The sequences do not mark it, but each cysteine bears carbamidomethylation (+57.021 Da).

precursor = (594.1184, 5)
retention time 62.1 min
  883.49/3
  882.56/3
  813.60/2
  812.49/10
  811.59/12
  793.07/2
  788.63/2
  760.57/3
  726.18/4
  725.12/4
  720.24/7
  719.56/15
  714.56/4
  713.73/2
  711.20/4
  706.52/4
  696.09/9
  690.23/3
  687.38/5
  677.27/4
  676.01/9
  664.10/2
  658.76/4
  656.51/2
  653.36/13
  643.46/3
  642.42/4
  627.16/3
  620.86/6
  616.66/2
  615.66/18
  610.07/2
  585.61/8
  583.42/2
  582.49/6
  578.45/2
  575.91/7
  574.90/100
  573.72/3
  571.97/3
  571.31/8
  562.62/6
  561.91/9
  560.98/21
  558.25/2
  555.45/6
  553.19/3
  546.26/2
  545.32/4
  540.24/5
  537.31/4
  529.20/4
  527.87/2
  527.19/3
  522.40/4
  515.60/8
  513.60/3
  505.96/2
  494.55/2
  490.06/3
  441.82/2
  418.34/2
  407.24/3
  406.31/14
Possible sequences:
* RPAS(+79.97)EPHVVPQAVKPAVIQAPSETHIK	very high
Mods: phosphorylation on S4; Molecular formula: C129H213N38O40P; Calculated monoisotopic mass: 2965.5539 Da; Matched intensity: 42%; Bond coverage: 5 of 26; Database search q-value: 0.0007; Protein match: Titin (Ttn, A2ASS6); Residues: 753-779; Observed mass: 2965.556 Da; Order taken from the database: R1-K14, P15-V17, P21-K27
Peak labels: parent-H3PO4⁵⁺ 574.90 | b_17³⁺ 615.66 | y_7²⁺ 406.31 | b_18³⁺ 653.36 | y_7 811.59 | y_13²⁺ 696.09 | b_13-H3PO4²⁺ 676.01 | y_8 882.56

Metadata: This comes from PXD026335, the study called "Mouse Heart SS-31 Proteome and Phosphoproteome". Organism of origin: Mus musculus. Sample details: material: heart; extract: phosphopeptide enrichment (Fe-IMAC); method: LTQ Orbitrap Velos, CID ion trap MS/MS. The peptides come from proteins digested with trypsin. The technique used to fragment the peptides was CID. Expect fragment mass errors of up to 0.5 m/z.